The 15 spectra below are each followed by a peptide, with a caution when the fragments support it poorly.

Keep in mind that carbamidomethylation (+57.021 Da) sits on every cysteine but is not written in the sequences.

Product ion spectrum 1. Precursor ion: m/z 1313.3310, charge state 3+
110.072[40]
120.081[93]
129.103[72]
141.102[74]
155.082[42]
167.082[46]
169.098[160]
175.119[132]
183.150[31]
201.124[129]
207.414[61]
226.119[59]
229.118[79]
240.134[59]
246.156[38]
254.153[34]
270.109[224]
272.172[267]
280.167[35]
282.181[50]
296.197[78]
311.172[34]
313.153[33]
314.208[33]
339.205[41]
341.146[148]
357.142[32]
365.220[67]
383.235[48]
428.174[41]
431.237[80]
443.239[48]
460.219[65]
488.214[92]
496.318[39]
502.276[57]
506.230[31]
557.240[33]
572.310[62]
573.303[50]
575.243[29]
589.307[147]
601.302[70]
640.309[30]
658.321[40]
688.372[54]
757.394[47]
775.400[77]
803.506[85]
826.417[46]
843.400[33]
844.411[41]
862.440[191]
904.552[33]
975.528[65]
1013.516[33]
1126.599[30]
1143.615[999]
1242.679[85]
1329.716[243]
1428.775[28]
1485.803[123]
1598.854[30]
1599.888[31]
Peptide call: LSILS(+79.97)PPLTTSMDGLSASPGDAFLGVSVPAISSVSAGQAR at M+1 (about even) / LSILSPPLTTSMDGLSAS(+79.97)PGDAFLGVSVPAISSVSAGQAR at M+1 (less likely)
Peaks accounted for under the best match: 120.081 Imm-F | 141.102 internal-PA-28 | 155.082 internal-PG | 169.098 internal-PA | 175.119 y1 | 201.124 b2 | 246.156 y2 | 270.109 internal-PGD | 282.181 internal-PAI | 296.197 b3-18 | 313.153 internal-ASPG | 314.208 b3 | 341.146 internal-PGDA | 357.142 internal-SPGD | 431.237 y4 | 488.214 internal-PGDAF | 496.318 b5-98 | 502.276 y5 | 572.310 y12^2 | 589.307 y6 | 601.302 internal-PGDAFL | 688.372 y7 | 757.394 y8-18 | 775.400 y8 | 803.506 b8-98 | 862.440 y9 | 904.552 b9-98 | 975.528 y10 | 1143.615 y12 | 1242.679 y13 | 1329.716 y14 | 1428.775 y15 | 1485.803 y16

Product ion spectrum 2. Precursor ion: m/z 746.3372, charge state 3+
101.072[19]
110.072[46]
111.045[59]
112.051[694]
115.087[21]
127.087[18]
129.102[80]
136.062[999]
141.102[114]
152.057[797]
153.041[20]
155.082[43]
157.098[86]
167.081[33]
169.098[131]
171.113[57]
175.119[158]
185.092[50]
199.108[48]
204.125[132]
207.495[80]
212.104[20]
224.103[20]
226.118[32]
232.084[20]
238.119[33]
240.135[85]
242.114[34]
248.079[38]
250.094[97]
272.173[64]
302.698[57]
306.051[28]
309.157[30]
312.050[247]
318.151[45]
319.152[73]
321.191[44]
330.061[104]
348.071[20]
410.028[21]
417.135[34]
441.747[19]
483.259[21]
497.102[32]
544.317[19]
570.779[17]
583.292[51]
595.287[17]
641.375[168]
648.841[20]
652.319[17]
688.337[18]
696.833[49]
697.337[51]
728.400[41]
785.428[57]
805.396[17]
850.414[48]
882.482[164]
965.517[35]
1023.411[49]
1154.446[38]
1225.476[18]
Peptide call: TPNNRPTS(+79.97)PQT(+79.97)PGSPGALQR at M+1 (more likely than not) / TPNNRPT(+79.97)SPQT(+79.97)PGSPGALQR at M+1 (less likely)
Species: Neurospora crassa
Peaks accounted for under the best match: 101.072 Imm-Q | 171.113 a2 | 175.119 y1 | 199.108 b2 | 321.191 y6^2 | 441.747 y9^2 | 483.259 y10-98^2 | 544.317 y5 | 583.292 b5 | 641.375 y6 | 728.400 y7 | 785.428 y8 | 850.414 b8-98 | 882.482 y9 | 965.517 y10-98

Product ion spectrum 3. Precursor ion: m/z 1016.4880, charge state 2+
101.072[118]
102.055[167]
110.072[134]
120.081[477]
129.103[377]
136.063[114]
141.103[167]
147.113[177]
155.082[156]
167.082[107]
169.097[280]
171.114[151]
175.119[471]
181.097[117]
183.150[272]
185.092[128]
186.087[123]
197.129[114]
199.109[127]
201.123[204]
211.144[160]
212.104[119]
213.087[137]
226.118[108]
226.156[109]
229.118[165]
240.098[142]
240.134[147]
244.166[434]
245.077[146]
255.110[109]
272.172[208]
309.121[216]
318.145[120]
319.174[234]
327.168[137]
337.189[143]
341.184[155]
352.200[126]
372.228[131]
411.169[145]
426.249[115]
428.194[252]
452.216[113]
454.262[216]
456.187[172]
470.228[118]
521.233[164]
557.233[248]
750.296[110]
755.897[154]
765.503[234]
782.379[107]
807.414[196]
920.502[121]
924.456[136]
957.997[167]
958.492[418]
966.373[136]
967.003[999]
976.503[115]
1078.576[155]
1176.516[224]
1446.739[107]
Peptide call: QGSLTGES(+79.97)LSALTQQFQR at M+1 (about even)
Peaks accounted for: 101.072 a1 | 102.055 Imm-E | 120.081 Imm-F | 175.119 y1 | 186.087 b2 | 255.110 b3-18 | 470.228 b5-17 | 807.414 y6 | 920.502 y7 | 967.003 p-98^2 | 1078.576 y9 | 1446.739 y13-98

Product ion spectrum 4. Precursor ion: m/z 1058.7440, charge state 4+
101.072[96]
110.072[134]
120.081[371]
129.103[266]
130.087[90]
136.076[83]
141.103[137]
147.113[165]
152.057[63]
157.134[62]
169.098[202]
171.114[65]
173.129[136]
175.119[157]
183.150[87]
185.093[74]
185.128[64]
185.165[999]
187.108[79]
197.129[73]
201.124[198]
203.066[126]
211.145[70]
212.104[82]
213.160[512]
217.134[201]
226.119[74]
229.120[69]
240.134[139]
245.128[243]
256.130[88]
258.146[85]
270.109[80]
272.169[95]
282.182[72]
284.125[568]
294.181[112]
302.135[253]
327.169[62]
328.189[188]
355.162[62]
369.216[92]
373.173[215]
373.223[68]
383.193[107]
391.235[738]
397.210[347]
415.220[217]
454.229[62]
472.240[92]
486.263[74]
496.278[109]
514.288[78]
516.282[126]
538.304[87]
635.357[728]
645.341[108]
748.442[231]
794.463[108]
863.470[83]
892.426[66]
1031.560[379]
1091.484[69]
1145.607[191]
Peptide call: IVDSVAPGDS(+79.97)ASHAGIES(+79.97)PSHSQLGGIQEVNPADIPFPFK at M+1 (less likely) / IVDSVAPGDSAS(+79.97)HAGIES(+79.97)PSHSQLGGIQEVNPADIPFPFK at M+1 (less likely) / IVDSVAPGDSASHAGIES(+79.97)PSHS(+79.97)QLGGIQEVNPADIPFPFK at M+1 (less likely) / IVDSVAPGDSASHAGIES(+79.97)PS(+79.97)HSQLGGIQEVNPADIPFPFK at M+1 (less likely)
Peaks accounted for under the best match: 101.072 Imm-Q | 110.072 Imm-H | 120.081 Imm-F | 129.103 y1-18 | 130.087 y1-17 | 141.103 internal-AP-28 | 147.113 y1 | 169.098 internal-AP | 171.114 internal-VA | 183.150 internal-IP-28 | 185.093 internal-PS | 185.165 a2 | 187.108 internal-SV | 201.124 internal-EV-28 | 203.066 internal-DS | 211.145 internal-IP | 212.104 internal-NP | 213.160 b2 | 217.134 internal-PF-28 | 226.119 internal-APG | 229.120 internal-EV | 240.134 internal-SVA-18 | 245.128 internal-PF | 258.146 internal-SVA | 270.109 internal-PGD | 284.125 internal-PAD | 294.181 y2 | 302.135 internal-VDS | 328.189 b3 | 373.173 internal-DSVA | 373.223 y3-18 | 391.235 y3 | 397.210 b4-18 | 415.220 b4 | 496.278 b5-18 | 514.288 b5 | 516.282 y9^2 | 538.304 y4 | 635.357 y5 | 748.442 y6 | 863.470 y7 | 1031.560 y9 | 1145.607 y10

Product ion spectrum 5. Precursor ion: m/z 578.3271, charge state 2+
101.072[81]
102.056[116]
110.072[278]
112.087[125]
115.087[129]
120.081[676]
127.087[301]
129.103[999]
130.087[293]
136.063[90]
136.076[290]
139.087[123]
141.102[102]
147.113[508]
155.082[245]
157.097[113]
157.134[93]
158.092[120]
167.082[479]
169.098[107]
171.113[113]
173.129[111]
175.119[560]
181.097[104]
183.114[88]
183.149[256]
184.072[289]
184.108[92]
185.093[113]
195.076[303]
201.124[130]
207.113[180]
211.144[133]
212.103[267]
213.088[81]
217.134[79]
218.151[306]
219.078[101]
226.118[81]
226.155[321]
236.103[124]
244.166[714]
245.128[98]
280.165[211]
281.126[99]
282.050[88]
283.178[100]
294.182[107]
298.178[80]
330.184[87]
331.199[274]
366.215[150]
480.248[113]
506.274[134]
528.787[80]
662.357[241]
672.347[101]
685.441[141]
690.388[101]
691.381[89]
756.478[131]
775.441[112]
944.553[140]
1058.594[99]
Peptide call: PNSTAGILVQR (almost certain)
PTMs: none; Theoretical neutral mass: 1154.6408 Da; Cleavages seen: 5 of 10; Species: Neurospora crassa
Peaks accounted for: 101.072 Imm-Q | 112.087 Imm-R-17 | 158.092 y1-17 | 175.119 y1 | 184.108 a2 | 195.076 b2-17 | 212.103 b2 | 281.126 b3-18 | 685.441 y6 | 756.478 y7 | 944.553 y9 | 1058.594 y10

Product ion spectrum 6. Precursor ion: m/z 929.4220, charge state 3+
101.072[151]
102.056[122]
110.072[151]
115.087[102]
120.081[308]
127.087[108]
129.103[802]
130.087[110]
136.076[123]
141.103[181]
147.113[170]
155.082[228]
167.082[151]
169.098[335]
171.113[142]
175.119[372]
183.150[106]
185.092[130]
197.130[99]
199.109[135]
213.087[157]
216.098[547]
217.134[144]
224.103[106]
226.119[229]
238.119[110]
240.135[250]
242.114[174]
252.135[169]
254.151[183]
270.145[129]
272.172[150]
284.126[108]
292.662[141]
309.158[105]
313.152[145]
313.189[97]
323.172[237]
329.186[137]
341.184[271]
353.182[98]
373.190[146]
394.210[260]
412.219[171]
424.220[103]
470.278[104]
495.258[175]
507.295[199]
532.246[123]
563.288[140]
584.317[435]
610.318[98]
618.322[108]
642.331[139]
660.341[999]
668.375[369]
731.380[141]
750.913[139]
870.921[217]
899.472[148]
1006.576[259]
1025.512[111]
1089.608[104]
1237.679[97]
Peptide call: TPATASVFTNDNPFQAGS(+79.97)PAAPPSTMK at M+1 (more likely than not) / TPATASVFTN(+0.98)DNPFQAGS(+79.97)PAAPPSTMK (less likely) / TPATASVFTNDN(+0.98)PFQAGS(+79.97)PAAPPSTMK (less likely)
Peaks accounted for under the best match: 101.072 Imm-Q | 120.081 Imm-F | 129.103 y1-18 | 130.087 y1-17 | 147.113 y1 | 171.113 a2 | 199.109 b2 | 240.135 internal-PAA | 252.135 b3-18 | 270.145 b3 | 341.184 internal-PATA | 353.182 b4-18 | 373.190 internal-PFQ | 424.220 b5-18 | 563.288 y5 | 610.318 b7-18 | 642.331 y6-18 | 660.341 y6 | 731.380 y7 | 899.472 y9 | 1025.512 y11-98

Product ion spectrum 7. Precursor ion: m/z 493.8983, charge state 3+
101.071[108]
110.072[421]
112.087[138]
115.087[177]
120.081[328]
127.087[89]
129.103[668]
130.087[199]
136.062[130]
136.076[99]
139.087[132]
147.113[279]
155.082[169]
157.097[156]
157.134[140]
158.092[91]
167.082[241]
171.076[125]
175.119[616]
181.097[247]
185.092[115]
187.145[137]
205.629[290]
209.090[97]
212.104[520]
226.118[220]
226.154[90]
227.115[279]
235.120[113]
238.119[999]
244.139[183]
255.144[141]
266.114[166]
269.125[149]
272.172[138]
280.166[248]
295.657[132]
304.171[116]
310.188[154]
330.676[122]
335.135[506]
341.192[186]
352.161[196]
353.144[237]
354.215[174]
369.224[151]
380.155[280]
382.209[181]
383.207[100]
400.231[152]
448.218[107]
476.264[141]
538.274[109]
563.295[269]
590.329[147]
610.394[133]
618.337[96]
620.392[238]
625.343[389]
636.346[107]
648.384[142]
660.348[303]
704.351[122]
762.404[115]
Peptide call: SRPQS(+79.97)PSPSGFPR (more likely than not) / SRPQSPS(+79.97)PSGFPR (less likely)
Species: Neurospora crassa
Peaks accounted for under the best match: 101.071 Imm-Q | 112.087 Imm-R-17 | 120.081 Imm-F | 158.092 y1-17 | 175.119 y1 | 227.115 b2-17 | 244.139 b2 | 255.144 y2-17 | 272.172 y2 | 330.676 y6^2 | 341.192 b3 | 476.264 y4 | 538.274 b5-98 | 563.295 y5 | 660.348 y6

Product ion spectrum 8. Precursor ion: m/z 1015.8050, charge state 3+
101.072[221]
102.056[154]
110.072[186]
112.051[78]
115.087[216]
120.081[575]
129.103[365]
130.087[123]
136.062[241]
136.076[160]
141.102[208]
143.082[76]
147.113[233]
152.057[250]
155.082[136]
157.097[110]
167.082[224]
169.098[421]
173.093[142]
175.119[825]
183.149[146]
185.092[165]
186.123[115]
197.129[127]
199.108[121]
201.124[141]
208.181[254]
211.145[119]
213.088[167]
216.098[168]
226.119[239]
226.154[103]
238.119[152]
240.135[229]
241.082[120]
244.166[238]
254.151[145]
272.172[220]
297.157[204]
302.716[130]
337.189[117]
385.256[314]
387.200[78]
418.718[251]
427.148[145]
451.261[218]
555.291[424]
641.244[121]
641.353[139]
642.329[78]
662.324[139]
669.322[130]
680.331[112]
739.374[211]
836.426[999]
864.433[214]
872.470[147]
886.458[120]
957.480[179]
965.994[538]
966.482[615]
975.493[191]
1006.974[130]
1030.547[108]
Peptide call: DS(+79.97)NVGTIIIDSPAVDQGPFSDPPSPPADR at M+1 (less likely) / DSNVGT(+79.97)IIIDSPAVDQGPFSDPPSPPADR at M+1 (less likely)
Peaks accounted for under the best match: 101.072 Imm-Q | 120.081 Imm-F | 175.119 y1 | 418.718 y8^2 | 555.291 y5 | 642.329 y6 | 669.322 b7-98 | 739.374 y7 | 836.426 y8

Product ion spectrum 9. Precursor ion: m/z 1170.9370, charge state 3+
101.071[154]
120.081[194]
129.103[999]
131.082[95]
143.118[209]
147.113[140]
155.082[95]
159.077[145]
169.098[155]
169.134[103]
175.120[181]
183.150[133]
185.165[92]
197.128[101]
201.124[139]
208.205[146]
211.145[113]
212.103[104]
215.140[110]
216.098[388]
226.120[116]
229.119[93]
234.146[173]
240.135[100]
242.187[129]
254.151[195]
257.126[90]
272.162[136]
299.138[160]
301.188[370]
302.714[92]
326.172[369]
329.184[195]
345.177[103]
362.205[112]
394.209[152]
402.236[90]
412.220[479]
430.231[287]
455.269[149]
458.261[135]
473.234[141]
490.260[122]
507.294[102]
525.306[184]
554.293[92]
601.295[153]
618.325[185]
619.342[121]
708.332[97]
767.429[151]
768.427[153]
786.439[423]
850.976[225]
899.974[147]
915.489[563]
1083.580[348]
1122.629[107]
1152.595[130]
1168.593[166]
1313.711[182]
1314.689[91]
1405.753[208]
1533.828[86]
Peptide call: SAGITIKDPNGNPLDLSAIKGPVS(+79.97)PAPSIQQQSK at M+2 (highly likely)
PTMs: phosphorylation on S24; Theoretical neutral mass: 3507.7974 Da; Cleavages seen: 13 of 33; Species: Neurospora crassa
Peaks accounted for: 101.071 Imm-Q | 129.103 y1-18 | 131.082 a2 | 147.113 y1 | 155.082 internal-GP | 159.077 b2 | 169.098 internal-PA | 169.134 internal-PV-28 | 183.150 internal-PL-28 | 197.128 internal-PV | 201.124 internal-LS | 211.145 internal-PL | 212.103 internal-PN | 215.140 internal-IT | 216.098 b3 | 229.119 internal-LD | 234.146 y2 | 242.187 internal-IK | 254.151 internal-GPV | 257.126 internal-QQ | 272.162 internal-GIT | 301.188 a4 | 326.172 internal-PLD | 329.184 b4 | 345.177 y3-17 | 362.205 y3 | 402.236 a5 | 412.220 b5-18 | 430.231 b5 | 458.261 internal-TIKD | 473.234 y4-17 | 490.260 y4 | 525.306 b6-18 | 554.293 internal-PSIQQ | 601.295 y5-17 | 618.325 y5 | 767.429 y15-98^2 | 768.427 b8-18 | 786.439 b8 | 899.974 y17-17^2 | 915.489 y8 | 1083.580 y10 | 1152.595 y11-98 | 1168.593 b12 | 1405.753 y14-98 | 1533.828 y15-98

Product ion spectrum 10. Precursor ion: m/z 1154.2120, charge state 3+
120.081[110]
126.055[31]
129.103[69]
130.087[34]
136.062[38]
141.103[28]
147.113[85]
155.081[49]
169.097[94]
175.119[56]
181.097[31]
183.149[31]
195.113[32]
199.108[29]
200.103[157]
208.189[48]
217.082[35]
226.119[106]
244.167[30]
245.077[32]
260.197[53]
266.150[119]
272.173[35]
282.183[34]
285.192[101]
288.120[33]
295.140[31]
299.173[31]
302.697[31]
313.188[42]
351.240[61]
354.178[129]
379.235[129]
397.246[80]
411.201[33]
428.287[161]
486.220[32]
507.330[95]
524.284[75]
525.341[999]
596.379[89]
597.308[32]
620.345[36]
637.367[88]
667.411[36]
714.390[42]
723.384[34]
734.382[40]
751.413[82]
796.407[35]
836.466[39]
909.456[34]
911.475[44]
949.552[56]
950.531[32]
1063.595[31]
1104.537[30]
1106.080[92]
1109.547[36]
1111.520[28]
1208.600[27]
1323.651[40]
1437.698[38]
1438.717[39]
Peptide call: AGAIPQQGLINPTATDFEDVDVS(+79.97)EDEAAPPAIK at M+1 (highly likely)
PTMs: phosphorylation on S23; Theoretical neutral mass: 3458.6130 Da; Cleavages seen: 13 of 32; Species: Neurospora crassa
Peaks accounted for: 120.081 Imm-F | 129.103 y1-18 | 130.087 y1-17 | 141.103 internal-AP-28 | 147.113 y1 | 169.097 internal-AP | 181.097 internal-PT-18 | 195.113 internal-PP | 199.108 internal-PT | 200.103 b3 | 217.082 internal-TD | 226.119 internal-PQ | 245.077 internal-ED | 260.197 y2 | 266.150 internal-APP | 282.183 internal-AIP | 285.192 a4 | 288.120 internal-ATD | 299.173 internal-QGL | 313.188 b4 | 354.178 internal-PQQ | 379.235 internal-PPAI | 411.201 internal-PQQG | 428.287 y4 | 486.220 internal-PTATD | 524.284 internal-PQQGL | 525.341 y5 | 596.379 y6 | 637.367 internal-PQQGLI | 667.411 y7 | 723.384 b8 | 836.466 b9 | 911.475 y9 | 949.552 b10 | 1063.595 b11 | 1109.547 y11-98 | 1323.651 y13-98

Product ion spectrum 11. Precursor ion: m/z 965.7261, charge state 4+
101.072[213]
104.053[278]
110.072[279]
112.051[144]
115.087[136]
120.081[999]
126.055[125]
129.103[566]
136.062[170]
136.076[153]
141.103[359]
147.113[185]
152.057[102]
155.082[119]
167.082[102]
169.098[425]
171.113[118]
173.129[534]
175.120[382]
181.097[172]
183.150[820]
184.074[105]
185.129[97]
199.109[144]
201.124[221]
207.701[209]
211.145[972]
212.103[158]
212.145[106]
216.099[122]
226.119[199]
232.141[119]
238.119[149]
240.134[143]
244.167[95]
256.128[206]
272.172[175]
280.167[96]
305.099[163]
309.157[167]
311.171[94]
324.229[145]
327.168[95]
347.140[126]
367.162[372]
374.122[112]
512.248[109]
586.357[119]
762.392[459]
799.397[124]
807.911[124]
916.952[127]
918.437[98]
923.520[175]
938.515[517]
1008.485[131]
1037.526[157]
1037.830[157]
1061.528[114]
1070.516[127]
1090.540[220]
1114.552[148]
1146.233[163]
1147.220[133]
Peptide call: IPLPASAGGAPGNGGVRPSFGGLDAAVSNGRQS(+79.97)PATFNGR at M+2 (less likely) / IPLPAS(+79.97)AGGAPGNGGVRPSFGGLDAAVSNGRQSPATFNGR at M+2 (less likely) / IPLPAS(+79.97)AGGAPGN(+0.98)GGVRPSFGGLDAAVSNGRQSPATFNGR at M+1 (less likely) / IPLPASAGGAPGNGGVRPSFGGLDAAVS(+79.97)NGRQSPATFNGR at M+2 (less likely)
Peaks accounted for under the best match: 101.072 Imm-Q | 120.081 Imm-F | 175.120 y1 | 183.150 a2 | 211.145 b2 | 216.099 internal-SAG | 226.119 internal-GAP | 232.141 y2 | 238.119 internal-PAS-18 | 256.128 internal-PAS | 324.229 b3 | 327.168 internal-PASA | 762.392 y7 | 807.911 y16-98^2 | 1008.485 y30^3

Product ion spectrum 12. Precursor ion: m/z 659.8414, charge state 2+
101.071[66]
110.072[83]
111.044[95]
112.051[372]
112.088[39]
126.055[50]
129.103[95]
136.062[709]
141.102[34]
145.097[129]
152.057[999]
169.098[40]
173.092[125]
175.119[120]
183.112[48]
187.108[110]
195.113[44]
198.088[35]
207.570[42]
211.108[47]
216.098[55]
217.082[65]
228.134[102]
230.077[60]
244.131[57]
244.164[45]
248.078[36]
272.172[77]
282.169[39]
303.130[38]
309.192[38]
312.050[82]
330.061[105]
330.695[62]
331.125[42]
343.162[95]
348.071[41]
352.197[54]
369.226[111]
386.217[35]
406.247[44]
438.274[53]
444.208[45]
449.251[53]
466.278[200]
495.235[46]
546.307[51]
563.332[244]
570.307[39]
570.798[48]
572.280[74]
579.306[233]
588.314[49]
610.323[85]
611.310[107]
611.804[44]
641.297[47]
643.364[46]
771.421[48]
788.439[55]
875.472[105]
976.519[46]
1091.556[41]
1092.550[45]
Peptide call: LNDTSQPPPPPR (almost certain)
PTMs: none; Theoretical neutral mass: 1317.6677 Da; Cleavages seen: 10 of 11; Species: Neurospora crassa
Peaks accounted for: 101.071 Imm-Q | 112.088 Imm-R-17 | 175.119 y1 | 211.108 b2-17 | 228.134 b2 | 272.172 y2 | 330.695 y6^2 | 331.125 internal-NDT | 343.162 b3 | 352.197 y3-17 | 369.226 y3 | 386.217 y7-17^2 | 444.208 b4 | 449.251 y4-17 | 466.278 y4 | 546.307 y5-17 | 563.332 y5 | 641.297 b6-18 | 643.364 y6-17 | 771.421 y7-17 | 788.439 y7 | 875.472 y8 | 976.519 y9 | 1091.556 y10 | 1092.550 y10 isotope

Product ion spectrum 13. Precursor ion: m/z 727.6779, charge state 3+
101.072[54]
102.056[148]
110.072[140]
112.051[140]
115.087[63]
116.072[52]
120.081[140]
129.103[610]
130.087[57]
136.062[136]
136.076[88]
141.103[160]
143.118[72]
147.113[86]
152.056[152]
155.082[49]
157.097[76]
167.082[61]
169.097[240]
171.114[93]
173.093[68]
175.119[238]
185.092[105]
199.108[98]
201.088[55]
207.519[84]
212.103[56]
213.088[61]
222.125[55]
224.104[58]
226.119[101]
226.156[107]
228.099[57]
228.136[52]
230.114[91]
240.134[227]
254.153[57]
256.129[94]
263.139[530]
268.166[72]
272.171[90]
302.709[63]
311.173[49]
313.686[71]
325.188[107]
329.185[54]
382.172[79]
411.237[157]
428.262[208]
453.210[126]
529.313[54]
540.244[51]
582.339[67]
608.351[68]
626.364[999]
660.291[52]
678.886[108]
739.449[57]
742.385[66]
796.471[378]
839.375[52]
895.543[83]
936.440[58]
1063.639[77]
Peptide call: ATSSAASSSAES(+79.97)PAVGIPTPGVR at M+1 (about even) / ATSS(+79.97)AASSSAESPAVGIPTPGVR at M+1 (less likely) / ATS(+79.97)SAASSSAESPAVGIPTPGVR at M+1 (less likely) / ATSSAAS(+79.97)SSAESPAVGIPTPGVR at M+1 (less likely)
Peaks accounted for under the best match: 102.056 Imm-E | 155.082 b2-18 | 173.093 b2 | 175.119 y1 | 212.103 internal-SAA-18 | 228.136 internal-AVG | 230.114 internal-SAA | 254.153 internal-PGV | 256.129 internal-TPG | 268.166 internal-PAV | 313.686 y6^2 | 325.188 internal-PAVG | 411.237 y4-17 | 428.262 y4 | 529.313 y5 | 608.351 y6-18 | 626.364 y6 | 739.449 y7 | 796.471 y8 | 895.543 y9 | 1063.639 y11

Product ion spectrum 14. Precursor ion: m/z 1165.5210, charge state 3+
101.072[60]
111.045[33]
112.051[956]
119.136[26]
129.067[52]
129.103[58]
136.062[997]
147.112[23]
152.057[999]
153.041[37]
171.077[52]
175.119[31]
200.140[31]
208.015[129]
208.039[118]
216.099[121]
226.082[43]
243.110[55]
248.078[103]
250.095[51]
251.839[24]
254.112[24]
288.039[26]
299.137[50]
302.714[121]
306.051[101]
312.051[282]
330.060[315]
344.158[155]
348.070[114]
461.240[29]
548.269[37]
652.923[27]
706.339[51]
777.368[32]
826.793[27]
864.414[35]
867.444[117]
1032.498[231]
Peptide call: GANTPSQNGAAADSASVAKDPSGPQT(+79.97)PASASASNEAK at M+2 (about even) / GANTPSQNGAAADSASVAKDPS(+79.97)GPQTPASASASNEAK at M+2 (less likely) / GANTPSQNGAAADS(+79.97)ASVAKDPSGPQTPASASASNEAK at M+2 (less likely) / GANTPSQNGAAADSAS(+79.97)VAKDPSGPQTPASASASNEAK at M+2 (less likely)
Peaks accounted for under the best match: 101.072 a2 | 129.067 b2 | 129.103 y1-18 | 147.112 y1 | 200.140 y2-18 | 226.082 b3-17 | 243.110 b3 | 344.158 b4 | 461.240 y4 | 548.269 y5 | 706.339 y7 | 777.368 y8 | 864.414 y9 | 1032.498 y11

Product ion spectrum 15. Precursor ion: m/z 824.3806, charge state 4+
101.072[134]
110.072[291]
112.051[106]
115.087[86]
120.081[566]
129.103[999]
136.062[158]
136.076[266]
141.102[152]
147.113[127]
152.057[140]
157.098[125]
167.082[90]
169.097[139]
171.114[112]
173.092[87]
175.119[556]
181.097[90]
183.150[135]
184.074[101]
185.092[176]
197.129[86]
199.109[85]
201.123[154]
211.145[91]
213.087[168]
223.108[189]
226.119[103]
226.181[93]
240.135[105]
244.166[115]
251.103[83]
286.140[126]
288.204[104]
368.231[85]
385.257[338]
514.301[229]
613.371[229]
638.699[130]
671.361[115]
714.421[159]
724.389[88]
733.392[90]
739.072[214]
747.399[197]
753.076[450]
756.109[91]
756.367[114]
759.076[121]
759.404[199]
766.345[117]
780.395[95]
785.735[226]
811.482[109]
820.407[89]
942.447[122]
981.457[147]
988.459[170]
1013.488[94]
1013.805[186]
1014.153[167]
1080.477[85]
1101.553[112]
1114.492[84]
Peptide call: GVPDEELFISRPRPSDEDCDS(+79.97)PTVEPLR at M+2 (about even) / GVPDEELFIS(+79.97)RPRPSDEDCDSPTVEPLR at M+2 (less likely) / GVPDEELFISRPRPS(+79.97)DEDCDSPTVEPLR at M+2 (less likely)
Species: Neurospora crassa
Peaks accounted for under the best match: 120.081 Imm-F | 129.103 a2 | 157.098 b2 | 175.119 y1 | 288.204 y2 | 368.231 y3-17 | 385.257 y3 | 514.301 y4 | 613.371 y5 | 714.421 y6 | 811.482 y7 | 1013.805 y25^3

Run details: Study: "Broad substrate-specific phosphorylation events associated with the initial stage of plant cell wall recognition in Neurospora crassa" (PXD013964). Sampled organism(s): Neurospora crassa. Proteolysis: trypsin. MS used: Q Exactive.